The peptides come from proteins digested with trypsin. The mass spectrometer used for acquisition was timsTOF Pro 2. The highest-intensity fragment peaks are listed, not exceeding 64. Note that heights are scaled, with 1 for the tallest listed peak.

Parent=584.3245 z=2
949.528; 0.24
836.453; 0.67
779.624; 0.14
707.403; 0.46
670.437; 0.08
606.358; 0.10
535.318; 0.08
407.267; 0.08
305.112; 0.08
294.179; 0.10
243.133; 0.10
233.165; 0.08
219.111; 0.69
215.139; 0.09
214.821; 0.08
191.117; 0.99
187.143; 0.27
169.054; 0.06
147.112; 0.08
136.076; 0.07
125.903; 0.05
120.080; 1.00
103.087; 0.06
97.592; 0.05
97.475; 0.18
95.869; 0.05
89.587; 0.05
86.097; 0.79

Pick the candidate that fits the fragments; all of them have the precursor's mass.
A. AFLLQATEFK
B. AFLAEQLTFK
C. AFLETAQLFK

C: AFLETAQLFK.

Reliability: very strong
Ion assignments: y1 +K (147.112), y2 +F (294.179), y4 +QL (535.318), y5 +A (606.358), y6 +T (707.403), y8 +LE (949.528), b2 +AF (219.111), a2 (191.117), internal LE-CO (215.139), internal LE (243.133), Imm-L/I (86.097), Imm-F (120.080)